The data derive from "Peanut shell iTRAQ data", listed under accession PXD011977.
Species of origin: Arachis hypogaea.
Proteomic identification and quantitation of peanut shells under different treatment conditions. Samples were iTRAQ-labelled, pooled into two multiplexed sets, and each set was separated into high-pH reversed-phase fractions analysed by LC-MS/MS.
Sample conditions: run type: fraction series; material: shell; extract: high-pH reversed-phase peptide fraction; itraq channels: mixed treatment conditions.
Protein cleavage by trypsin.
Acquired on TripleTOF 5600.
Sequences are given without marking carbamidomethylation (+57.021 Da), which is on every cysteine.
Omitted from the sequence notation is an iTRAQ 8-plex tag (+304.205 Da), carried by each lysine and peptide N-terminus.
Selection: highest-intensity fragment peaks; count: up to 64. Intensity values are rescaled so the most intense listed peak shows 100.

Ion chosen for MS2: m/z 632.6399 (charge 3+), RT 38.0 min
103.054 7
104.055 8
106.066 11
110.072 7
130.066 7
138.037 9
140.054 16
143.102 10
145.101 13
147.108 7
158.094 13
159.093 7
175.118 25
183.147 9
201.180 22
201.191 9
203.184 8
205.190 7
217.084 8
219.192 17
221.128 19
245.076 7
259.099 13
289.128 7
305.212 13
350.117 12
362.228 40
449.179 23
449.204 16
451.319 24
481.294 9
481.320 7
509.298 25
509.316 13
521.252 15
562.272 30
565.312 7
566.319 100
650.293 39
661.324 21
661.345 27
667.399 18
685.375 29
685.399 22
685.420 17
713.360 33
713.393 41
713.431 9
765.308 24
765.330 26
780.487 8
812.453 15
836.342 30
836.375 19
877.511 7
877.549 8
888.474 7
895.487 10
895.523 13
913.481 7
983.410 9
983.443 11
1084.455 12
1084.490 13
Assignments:
- y1, 175.118
- y4, 521.252
- y5, 650.293
- y6, 765.330
- y7, 836.342
- y8, 983.410
- y9, 1084.490
- b1, 362.228
- b2, 509.298
- b3, 566.319
- b4, 713.393
- b5, 812.453
- y1-NH3, 158.094
- y2-NH3, 289.128
- b6-H2O, 895.487
- immonium M, 104.055
- cleaved tag, 305.212
Peptide: GFGFVTFAN(+0.98)EQSMR - 99%
Mods: deamidation on N9 | Elemental formula: C78[13C]7H126N21[15N]O25S | Backbone bonds with an ion: 11 of 13 | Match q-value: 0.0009 | Taxon: Arachis hypogaea | Residues whose order the peaks leave open: Q11-M13